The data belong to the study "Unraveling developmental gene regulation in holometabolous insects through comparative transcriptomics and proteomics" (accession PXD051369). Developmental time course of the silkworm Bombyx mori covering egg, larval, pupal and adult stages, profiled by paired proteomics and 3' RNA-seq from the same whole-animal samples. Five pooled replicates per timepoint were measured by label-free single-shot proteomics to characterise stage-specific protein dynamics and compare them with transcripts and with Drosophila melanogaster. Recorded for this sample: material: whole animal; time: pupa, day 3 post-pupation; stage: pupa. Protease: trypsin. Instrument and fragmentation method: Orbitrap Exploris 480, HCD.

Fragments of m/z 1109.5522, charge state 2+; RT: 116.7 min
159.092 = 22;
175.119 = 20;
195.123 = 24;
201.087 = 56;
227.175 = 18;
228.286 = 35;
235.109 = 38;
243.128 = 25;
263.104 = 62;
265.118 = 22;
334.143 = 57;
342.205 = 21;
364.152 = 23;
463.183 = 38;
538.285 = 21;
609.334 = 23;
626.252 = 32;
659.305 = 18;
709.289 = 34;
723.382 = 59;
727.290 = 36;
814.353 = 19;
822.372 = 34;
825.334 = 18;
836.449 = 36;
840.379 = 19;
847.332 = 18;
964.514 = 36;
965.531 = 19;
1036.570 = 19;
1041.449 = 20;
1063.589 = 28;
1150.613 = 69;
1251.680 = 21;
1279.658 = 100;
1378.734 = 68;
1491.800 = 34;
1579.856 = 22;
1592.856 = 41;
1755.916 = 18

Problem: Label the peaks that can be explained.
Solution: 201.09 is internal AE; 235.11 is a_2; 263.10 is b_2; 265.12 is internal YT; 334.14 is b_3; 342.21 is internal LVE; 364.15 is internal AEY; 463.18 is b_4; 538.29 is y_4; 609.33 is y_5; 626.25 is b_5; 709.29 is b_6-18; 727.29 is b_6; 822.37 is b_7-18; 836.45 is y_7; 840.38 is b_7; 964.51 is y_8; 1063.59 is y_9; 1150.61 is y_10; 1279.66 is y_11; 1378.73 is y_12; 1491.80 is y_13; 1592.86 is y_14; 1755.92 is y_15

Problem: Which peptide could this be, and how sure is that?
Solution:
  DFAEYTLVESVQINADLYK (prob. 99%)

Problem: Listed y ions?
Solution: y4, y5, y7, y8, y9, y10, y11, y12, y13, y14 and y15.

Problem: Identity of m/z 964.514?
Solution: The m/z 964.514 peak is y_8, meaning the last 8 residues (QINADLYK), charge 1+.

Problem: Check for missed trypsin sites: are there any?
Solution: Missed cleavages: none.

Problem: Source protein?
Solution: Apolipophorins (A0A8R2AHC4), residues 1734 to 1752; it is shared, with other genes numbering 2.